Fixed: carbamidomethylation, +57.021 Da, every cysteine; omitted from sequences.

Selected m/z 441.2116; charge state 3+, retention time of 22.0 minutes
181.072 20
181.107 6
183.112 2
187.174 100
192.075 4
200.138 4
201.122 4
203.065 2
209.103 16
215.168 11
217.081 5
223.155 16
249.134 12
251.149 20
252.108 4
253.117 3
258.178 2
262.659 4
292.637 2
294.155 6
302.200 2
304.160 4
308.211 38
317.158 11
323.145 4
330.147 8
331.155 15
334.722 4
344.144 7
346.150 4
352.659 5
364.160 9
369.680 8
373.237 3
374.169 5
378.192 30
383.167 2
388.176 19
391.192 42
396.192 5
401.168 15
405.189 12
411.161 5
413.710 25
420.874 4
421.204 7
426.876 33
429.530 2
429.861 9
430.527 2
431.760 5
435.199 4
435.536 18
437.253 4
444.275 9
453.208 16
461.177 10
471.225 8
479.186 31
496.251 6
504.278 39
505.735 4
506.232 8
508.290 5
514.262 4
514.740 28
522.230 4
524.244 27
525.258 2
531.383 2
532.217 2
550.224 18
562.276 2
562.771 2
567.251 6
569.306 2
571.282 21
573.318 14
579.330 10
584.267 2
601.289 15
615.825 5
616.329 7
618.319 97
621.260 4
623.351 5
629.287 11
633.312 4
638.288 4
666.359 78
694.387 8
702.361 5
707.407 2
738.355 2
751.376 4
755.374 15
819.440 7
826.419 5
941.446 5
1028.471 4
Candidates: {"[Carbamyl]-HLSDAHNISER": "confident, 99%"}
Modified residues: carbamylation on the N-terminus
Molecular formula: C53H84N20O20
Theoretical neutral mass: 1320.6171 Da
Error: -3.1 ppm
Intensity explained: 38%
Bonds covered: 9 of 10
Protein: Zinc finger protein 131 (ZNF131, P52739)
Species: Homo sapiens
Observed mass: 1320.613 Da
Peak assignments: 618.319 (y5), 391.192 (y3), 504.278 (y4), 378.192 (y6++), 514.740 (y9++), 413.710 (y7++), 571.282 (y10++), 181.072 (b1), 435.536 (prec-NH3+++), 401.168 (b7-NH3++), 755.374 (y6), 601.289 (y5-NH3), 471.225 (y8++), 506.232 (y9-NH3++), 369.680 (y6-NH3++), 567.251 (b5), 294.155 (b2), 411.161 (internal SDAH), 941.446 (y8), 374.169 (y3-NH3), 826.419 (y7), 352.659 (b6++), 304.160 (y2), 323.145 (internal AHN), 1028.471 (y9), 505.735 (y9-H2O++), 562.771 (y10-NH3++), 738.355 (y6-NH3), 562.276 (y10-H2O++)

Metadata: The sample analysed here came from Homo sapiens. Digested with trypsin. Ions fragmented via HCD.